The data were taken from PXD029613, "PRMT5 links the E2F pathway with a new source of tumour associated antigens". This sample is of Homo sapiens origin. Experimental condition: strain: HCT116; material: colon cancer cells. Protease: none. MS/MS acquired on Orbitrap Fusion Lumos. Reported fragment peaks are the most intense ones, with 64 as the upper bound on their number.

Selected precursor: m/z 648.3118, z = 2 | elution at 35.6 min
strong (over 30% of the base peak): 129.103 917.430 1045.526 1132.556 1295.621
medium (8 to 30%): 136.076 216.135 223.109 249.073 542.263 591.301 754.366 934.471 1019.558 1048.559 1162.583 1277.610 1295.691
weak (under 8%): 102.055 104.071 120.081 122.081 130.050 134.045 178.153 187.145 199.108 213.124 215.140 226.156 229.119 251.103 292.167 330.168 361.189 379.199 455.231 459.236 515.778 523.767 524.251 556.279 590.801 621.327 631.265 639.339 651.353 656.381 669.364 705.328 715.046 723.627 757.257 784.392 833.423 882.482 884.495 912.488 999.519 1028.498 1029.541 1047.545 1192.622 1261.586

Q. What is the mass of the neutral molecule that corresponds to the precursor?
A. Take the m/z, subtract 1.00728, multiply what remains by 2, and you get 1294.609 Da.

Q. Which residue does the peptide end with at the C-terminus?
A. D, aspartate.

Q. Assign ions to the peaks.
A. {"134.045": "y1", "136.076": "immonium Y", "187.145": "internal TI-CO", "215.140": "internal TI", "216.135": "internal SK", "223.109": "a2", "229.119": "internal ID", "249.073": "y2", "251.103": "b2", "292.167": "internal KY", "330.168": "internal TID", "361.189": "b3-H2O", "379.199": "b3", "455.231": "internal KYY", "524.251": "b4-H2O", "542.263": "b4", "556.279": "internal YYKT", "591.301": "y5", "705.328": "b5", "754.366": "y6", "833.423": "b6", "917.430": "y7", "934.471": "b7", "1028.498": "y8-NH3", "1029.541": "b8-H2O", "1045.526": "y8", "1132.556": "y9", "1162.583": "b9", "1295.621": "precursor"}

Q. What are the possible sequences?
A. YSKYYKTIDD
Probability correct: 0.99

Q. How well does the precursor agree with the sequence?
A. That is an error of +0.7 ppm, since the calculated m/z is 648.3113.

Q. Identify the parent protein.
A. Keratin, type I cytoskeletal 10 (KRT10, P13645), residues 196 to 205.

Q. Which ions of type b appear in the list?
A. b2, b3, b4, b5, b6, b7 and b9.